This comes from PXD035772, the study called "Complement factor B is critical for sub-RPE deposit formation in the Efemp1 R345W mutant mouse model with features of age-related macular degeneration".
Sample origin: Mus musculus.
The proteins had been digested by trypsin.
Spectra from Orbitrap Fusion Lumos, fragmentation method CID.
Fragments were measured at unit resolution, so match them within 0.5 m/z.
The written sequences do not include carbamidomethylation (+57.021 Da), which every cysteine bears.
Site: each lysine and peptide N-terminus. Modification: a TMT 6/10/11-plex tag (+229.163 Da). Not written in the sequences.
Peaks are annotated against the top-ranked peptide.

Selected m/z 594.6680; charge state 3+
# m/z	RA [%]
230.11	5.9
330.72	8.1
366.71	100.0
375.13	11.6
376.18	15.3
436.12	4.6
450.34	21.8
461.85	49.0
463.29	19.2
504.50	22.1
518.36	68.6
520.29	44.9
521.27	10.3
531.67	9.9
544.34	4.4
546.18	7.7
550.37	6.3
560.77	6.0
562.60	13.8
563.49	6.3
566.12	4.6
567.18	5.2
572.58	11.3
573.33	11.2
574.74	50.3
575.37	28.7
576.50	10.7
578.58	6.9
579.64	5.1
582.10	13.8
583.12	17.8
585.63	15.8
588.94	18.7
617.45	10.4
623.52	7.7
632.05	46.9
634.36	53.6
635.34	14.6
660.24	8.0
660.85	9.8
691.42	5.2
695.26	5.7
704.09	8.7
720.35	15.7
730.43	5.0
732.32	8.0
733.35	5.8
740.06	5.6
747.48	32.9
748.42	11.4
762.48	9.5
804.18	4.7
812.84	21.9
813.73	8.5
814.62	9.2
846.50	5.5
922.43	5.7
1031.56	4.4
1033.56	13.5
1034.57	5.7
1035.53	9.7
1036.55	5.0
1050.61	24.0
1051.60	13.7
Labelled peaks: 376.18 y1, 463.29 y2, 520.29 y3, 634.36 y4, 747.48 y5, 1050.61 y7, 732.32 b5, 366.71 b5++, 922.43 b6, 461.85 b6++, 1035.53 b7, 518.36 b7++, 574.74 b8++, 632.05 b9++, 660.24 b10++, 704.09 b11++, 730.43 y5-NH3, 1033.56 y7-NH3, 588.94 prec-H2O+++, 521.27 y3 isotope, 635.34 y4 isotope, 748.42 y5 isotope, 1034.57 y7-NH3 isotope, 1036.55 b7 isotope, 1051.60 y7 isotope
Leading candidate: RSGSDW[Trp->Kynurenin]ILNGSK - fairly confident
Molecular formula: C71[13C]8H130N20[15N]2O24
Calculated monoisotopic mass: 1780.9837 Da
Intensity explained: 62%
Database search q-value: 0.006
Source protein: Long-chain specific acyl-CoA dehydrogenase, mitochondrial (Acadl, P51174)
Protein positions: 190-201
Organism: Mus musculus
Stretches of unproven order: R1-D5